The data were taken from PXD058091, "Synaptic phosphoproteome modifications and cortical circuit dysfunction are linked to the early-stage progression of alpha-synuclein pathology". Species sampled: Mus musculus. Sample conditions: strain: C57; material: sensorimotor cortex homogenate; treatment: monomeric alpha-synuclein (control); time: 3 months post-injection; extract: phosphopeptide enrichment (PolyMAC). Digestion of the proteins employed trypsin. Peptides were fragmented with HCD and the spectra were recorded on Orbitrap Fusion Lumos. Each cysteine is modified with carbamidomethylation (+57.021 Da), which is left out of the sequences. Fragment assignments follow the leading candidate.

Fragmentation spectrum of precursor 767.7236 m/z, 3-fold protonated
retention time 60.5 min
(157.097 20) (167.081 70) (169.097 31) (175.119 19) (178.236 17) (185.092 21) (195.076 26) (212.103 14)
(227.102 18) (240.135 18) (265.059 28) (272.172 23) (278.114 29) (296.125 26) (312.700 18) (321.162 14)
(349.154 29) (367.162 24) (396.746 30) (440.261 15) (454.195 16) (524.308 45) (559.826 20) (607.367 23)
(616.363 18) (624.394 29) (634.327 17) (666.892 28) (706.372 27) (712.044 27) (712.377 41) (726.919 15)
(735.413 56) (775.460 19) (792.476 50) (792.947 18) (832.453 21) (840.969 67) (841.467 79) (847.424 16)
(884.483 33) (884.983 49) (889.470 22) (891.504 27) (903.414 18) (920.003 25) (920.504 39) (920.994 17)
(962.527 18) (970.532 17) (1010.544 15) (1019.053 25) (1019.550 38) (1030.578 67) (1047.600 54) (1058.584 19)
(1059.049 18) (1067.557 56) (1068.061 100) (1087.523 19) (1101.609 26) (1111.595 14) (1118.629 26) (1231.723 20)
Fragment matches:
175.119	y1
272.172	y2
624.394	y5
312.700	y5 2+
792.476	y7
396.746	y7 2+
440.261	y8 2+
1047.600	y10
524.308	y10 2+
1118.629	y11
559.826	y11 2+
1231.723	y12
616.363	y12 2+
666.892	y13 2+
735.413	y14 2+
840.969	y16 2+
884.483	y17 2+
920.003	y18 2+
970.532	y19 2+
1019.053	y20 2+
265.059	b2
607.367	y5-NH3
775.460	y7-NH3
1030.578	y10-NH3
1101.609	y11-NH3
832.453	y16-NH3 2+
1010.544	y20-NH3 2+
167.081	b2-H3PO4
157.097	internal-SP-CO
169.097	internal-AP
185.092	internal-SP
212.103	internal-PN
240.135	internal-APA
634.327	internal-PNHTLA
841.467	y16 2+ isotope
884.983	y17 2+ isotope
920.504	y18 2+ isotope
1019.550	y20 2+ isotope
Best hit: PS[Phospho]PTASPNHTLAPASPAPVRPR
Certainty: high
Alternatives: none in contention
Formula: C97H158N31O32P; Intensity explained: 64%; Bonds covered: 15 of 21; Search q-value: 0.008; Precursor neutral mass: 2300.149 Da; Stretches of unproven order: P1-S2, P7-N8, P13-A14, P16-A17, P18-R20